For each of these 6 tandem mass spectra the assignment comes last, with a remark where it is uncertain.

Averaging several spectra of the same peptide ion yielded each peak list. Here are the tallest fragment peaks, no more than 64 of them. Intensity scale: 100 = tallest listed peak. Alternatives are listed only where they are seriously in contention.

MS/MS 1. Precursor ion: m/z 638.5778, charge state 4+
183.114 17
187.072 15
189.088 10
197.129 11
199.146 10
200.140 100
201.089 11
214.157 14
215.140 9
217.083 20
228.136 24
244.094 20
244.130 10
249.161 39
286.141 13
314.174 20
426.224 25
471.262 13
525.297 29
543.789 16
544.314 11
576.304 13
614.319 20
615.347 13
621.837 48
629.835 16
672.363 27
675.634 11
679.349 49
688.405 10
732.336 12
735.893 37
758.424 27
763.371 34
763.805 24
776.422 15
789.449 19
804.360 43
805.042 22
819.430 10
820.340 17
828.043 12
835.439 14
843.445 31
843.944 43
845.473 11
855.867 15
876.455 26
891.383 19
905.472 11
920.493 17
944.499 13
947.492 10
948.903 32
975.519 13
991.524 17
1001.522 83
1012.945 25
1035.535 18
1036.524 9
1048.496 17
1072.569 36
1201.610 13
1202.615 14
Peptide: MTFMKNIGDALKEPAQSLAESAAK
Confidence: fairly confident, 90%
Molecular formula: C110H183N29O36S2 | Bond coverage: 7 of 23
Peaks accounted for:
y6	576.304
y8	776.422
y10	975.519
y11	1072.569
y12	1201.610
y17++	843.445
y21++++	543.789
y2-H2O	200.140
y5-H2O++	244.130
y7-NH3	672.363
y17++ isotope	843.944
y12 isotope	1202.615

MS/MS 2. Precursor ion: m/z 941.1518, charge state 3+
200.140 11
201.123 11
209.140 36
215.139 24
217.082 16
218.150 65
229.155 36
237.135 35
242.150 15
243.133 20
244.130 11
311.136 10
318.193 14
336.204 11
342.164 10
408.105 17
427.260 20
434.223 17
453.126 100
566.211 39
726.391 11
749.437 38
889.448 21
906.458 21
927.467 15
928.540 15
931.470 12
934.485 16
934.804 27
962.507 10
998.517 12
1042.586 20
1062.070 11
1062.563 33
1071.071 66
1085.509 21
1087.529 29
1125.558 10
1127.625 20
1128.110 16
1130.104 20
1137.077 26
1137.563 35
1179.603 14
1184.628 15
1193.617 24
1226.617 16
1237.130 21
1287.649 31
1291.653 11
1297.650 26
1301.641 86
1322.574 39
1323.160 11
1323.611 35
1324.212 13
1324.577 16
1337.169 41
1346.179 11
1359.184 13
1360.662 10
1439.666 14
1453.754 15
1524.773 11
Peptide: CTFCIIPSMRGDLVSRPIGEVLSEAK
Confidence: tentative, 60%
Peaks accounted for:
y2	218.150
y4	434.223
y10	1042.586
y14++	749.437
y20++	1071.071
y21++	1127.625
b12	1324.577
y2-H2O	200.140
y2-NH3	201.123
y20-H2O++	1062.070
y20-NH3++	1062.563
y21++ isotope	1128.110

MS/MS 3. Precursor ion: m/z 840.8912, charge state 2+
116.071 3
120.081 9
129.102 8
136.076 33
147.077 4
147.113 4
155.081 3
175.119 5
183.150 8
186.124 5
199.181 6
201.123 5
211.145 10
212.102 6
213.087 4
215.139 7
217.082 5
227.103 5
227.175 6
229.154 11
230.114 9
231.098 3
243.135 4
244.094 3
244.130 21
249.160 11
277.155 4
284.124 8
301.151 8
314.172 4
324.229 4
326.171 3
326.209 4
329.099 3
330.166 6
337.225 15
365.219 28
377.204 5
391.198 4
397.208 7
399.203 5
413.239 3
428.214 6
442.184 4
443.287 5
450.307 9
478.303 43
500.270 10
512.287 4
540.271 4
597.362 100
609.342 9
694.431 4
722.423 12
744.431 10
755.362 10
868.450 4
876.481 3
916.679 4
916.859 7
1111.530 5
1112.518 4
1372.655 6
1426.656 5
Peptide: YL[+31.9898]NFDQLSQYTEK
Confidence: fairly confident, 90%
Molecular formula: C75H109N17O27 | Bond coverage: 7 of 12
Peaks accounted for:
y1	147.113
y3	377.204
y4	540.271
y6	755.362
y7	868.450
y9	1111.530
y11	1372.655
y1-H2O	129.102
Imm-F	120.081
Imm-Y	136.076
y9 isotope	1112.518

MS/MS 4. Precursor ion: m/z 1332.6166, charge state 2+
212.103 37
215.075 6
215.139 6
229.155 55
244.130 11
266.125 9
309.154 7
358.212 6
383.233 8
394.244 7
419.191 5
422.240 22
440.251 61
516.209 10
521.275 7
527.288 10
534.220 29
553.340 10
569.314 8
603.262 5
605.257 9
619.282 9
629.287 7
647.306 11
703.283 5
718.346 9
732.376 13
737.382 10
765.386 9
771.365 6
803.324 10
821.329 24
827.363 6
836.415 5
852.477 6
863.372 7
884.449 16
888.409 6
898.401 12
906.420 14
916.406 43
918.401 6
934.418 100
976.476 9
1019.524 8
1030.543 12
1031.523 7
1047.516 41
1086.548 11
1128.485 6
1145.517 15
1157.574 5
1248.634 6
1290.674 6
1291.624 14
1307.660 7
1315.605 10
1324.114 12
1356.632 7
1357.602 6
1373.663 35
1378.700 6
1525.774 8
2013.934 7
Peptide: HQQAADNNMEFANYGPFELLQAR
Confidence: fairly confident, 90%
Molecular formula: C116H170N34O37S | Bond coverage: 6 of 22
Peaks accounted for:
y9	1030.543
y11	1307.660
y12	1378.700
y13	1525.774
y17	2013.934
b2	266.125
precursor-NH3++	1324.114

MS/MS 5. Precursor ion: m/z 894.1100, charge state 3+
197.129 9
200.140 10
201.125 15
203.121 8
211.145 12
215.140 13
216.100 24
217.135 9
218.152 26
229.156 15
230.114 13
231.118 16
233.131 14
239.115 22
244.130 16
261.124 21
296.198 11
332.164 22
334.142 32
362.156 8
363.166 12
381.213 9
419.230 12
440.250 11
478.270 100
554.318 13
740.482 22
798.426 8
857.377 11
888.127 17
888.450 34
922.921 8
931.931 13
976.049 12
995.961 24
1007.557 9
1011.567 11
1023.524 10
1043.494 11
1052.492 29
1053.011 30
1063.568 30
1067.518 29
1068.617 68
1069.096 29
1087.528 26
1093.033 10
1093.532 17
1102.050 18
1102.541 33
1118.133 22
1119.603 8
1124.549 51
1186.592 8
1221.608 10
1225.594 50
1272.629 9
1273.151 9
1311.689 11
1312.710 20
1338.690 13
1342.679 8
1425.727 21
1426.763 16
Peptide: HTDNNFWLSYRELADQLVPYAK
Confidence: fairly confident, 90%
Molecular formula: C123H178N32O36 | Bond coverage: 7 of 21
Peaks accounted for:
y2	218.152
y3	381.213
y4	478.270
y20++	1221.608
b2	239.115
b15++	931.931
b16++	995.961
b17++	1052.492
b18++	1102.050
y2-H2O	200.140
y2-NH3	201.125
y4-NH3++	231.118
b15-H2O++	922.921
b17-H2O++	1043.494
b18-H2O++	1093.033
b18-NH3++	1093.532
precursor-H2O+++	888.127
precursor-NH3+++	888.450
int PYA	332.164
b18++ isotope	1102.541

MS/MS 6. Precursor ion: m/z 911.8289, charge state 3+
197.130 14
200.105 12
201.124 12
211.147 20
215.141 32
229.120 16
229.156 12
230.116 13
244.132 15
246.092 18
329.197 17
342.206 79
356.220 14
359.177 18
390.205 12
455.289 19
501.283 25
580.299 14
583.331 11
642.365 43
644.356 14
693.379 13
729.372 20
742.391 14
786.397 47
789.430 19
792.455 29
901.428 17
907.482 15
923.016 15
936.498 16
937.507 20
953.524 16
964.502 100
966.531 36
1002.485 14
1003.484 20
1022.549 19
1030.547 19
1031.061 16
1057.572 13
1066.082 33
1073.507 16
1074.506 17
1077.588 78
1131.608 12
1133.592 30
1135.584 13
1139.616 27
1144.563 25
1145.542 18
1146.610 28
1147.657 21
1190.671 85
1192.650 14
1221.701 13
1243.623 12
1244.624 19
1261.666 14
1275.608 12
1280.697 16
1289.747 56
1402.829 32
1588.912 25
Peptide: VLELF[+0.9840]AQSGAQWLVILGDVLNHGPR
Confidence: confident, 99%
Molecular formula: C126H197N33O35 | Bond coverage: 16 of 24
Peaks accounted for:
y3	329.197
y5	580.299
y6	693.379
y7	792.455
y8	907.482
y9	964.502
y10	1077.588
y11	1190.671
y12	1289.747
y13	1402.829
y14	1588.912
y17++	923.016
y18++	966.531
y20++	1066.082
b3	342.206
b4	455.289
y20-NH3++	1057.572
y21-NH3++	1131.608
int AQ	200.105
int LEL	356.220

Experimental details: The biological material was derived from Escherichia coli. Fragmentation = HCD.